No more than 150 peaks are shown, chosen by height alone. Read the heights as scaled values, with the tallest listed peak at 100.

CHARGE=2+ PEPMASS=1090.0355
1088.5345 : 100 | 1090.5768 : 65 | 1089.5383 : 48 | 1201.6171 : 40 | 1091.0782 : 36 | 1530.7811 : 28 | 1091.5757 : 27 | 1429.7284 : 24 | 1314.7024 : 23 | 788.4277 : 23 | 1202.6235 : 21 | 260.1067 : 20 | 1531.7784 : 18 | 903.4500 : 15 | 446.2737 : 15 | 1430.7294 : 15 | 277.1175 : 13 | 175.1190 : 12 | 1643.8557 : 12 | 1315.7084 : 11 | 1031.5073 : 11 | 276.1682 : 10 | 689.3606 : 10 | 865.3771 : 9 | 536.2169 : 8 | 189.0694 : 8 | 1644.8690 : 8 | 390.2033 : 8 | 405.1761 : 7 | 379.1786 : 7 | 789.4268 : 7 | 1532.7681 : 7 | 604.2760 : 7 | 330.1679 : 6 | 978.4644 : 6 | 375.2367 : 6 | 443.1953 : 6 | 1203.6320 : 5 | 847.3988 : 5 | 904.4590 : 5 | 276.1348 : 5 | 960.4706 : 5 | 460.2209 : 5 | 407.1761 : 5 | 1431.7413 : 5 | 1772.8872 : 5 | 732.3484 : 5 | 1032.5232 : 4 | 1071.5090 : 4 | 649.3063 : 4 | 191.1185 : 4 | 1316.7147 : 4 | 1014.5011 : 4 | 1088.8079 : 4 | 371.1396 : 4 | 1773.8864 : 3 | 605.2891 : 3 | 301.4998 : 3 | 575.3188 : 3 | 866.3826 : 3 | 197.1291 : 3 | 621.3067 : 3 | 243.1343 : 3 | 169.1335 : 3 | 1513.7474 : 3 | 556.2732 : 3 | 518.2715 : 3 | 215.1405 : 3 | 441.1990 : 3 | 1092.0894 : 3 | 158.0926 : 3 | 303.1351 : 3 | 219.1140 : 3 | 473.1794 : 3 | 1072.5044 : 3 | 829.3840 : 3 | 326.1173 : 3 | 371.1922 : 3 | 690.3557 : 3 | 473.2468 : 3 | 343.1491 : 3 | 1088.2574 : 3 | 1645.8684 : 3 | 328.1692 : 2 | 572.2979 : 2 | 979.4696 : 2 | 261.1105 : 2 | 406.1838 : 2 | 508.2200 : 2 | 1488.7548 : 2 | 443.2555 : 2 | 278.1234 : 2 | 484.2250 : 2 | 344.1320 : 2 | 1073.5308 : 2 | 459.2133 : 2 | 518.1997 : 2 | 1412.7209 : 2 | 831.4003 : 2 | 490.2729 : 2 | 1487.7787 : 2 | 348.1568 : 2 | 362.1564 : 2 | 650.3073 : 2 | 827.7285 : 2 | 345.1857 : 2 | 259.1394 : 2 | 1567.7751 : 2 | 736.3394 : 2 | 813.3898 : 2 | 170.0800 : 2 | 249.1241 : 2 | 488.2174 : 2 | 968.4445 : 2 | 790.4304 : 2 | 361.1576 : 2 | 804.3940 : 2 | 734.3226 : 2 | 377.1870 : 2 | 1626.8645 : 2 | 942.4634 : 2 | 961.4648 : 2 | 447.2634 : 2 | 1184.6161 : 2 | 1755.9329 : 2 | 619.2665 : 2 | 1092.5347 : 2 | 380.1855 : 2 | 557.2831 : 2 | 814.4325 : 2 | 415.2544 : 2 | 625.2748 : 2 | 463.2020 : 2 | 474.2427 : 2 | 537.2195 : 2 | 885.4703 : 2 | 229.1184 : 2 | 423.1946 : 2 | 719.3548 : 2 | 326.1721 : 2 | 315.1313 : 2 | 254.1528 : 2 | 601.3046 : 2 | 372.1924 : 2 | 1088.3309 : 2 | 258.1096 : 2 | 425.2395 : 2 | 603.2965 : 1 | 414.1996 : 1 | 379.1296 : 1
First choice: MGAFELTDLIGQDVNEAVTR (confidence 90%)
Modifications: none; Monoisotopic mass: 2178.0627 Da; Mass error: -2.9 ppm; Protein match: 3-hydroxyacyl-CoA dehydrogenase (OGH68_18865, A0ABY6I9E0); Protein positions: 236-255; Species: Streptomyces peucetius; Order taken from the database: M1-G2, I10-G11
Peaks accounted for: 175.1190 y1, 276.1682 y2, 375.2367 y3, 446.2737 y4, 575.3188 y5, 689.3606 y6, 788.4277 y7, 903.4500 y8, 1031.5073 y9, 1201.6171 y11, 601.3046 y11++, 1314.7024 y12, 1429.7284 y13, 1530.7811 y14, 1643.8557 y15, 1772.8872 y16, 189.0694 b2, 260.1067 b3, 407.1761 b4, 536.2169 b5, 649.3063 b6, 865.3771 b8, 978.4644 b9, 158.0926 y1-NH3, 259.1394 y2-NH3, 1014.5011 y9-NH3, 1071.5090 y10-NH3, 1412.7209 y13-NH3, 1513.7474 y14-NH3, 518.1997 b5-H2O, 732.3484 b7-H2O, 1073.5308 b10-H2O, 379.1786 a4, 508.2200 a5, 621.3067 a6, 191.1185 internal AF-CO, 197.1291 internal LT-H2O, 215.1405 internal LT, 219.1140 internal AF, 229.1184 internal DL, 243.1343 internal EL, 249.1241 internal FE-CO, 276.1348 internal GAF, 277.1175 internal FE, 315.1313 internal NEA, 330.1679 internal LTD, 348.1568 internal AFE, 372.1924 internal FEL-H2O, 390.2033 internal FEL, 405.1761 internal GAFE, 414.1996 internal IGQD, 261.1105 b3 M+1, 278.1234 internal FE M+1, 380.1855 a4 M+1, 537.2195 b5 M+1, 650.3073 b6 M+1, 789.4268 y7 M+1, 790.4304 y7 M+2, 866.3826 b8 M+1, 904.4590 y8 M+1, 979.4696 b9 M+1, 1072.5044 y10-NH3 M+1, 1202.6235 y11 M+1, 1203.6320 y11 M+2, 1315.7084 y12 M+1, 1316.7147 y12 M+2, 1430.7294 y13 M+1, 1431.7413 y13 M+2, 1531.7784 y14 M+1, 1644.8690 y15 M+1, 1645.8684 y15 M+2, 1773.8864 y16 M+1

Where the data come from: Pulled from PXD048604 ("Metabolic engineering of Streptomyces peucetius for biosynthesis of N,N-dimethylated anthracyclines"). The sample was taken from Streptomyces peucetius subsp. caesius. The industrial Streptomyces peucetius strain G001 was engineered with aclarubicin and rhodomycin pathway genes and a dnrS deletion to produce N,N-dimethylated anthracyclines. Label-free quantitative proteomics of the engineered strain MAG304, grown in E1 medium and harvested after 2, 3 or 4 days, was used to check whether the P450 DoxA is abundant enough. The protease here was trypsin. The measurements used Q Exactive HF as the mass spectrometer and HCD for fragmentation.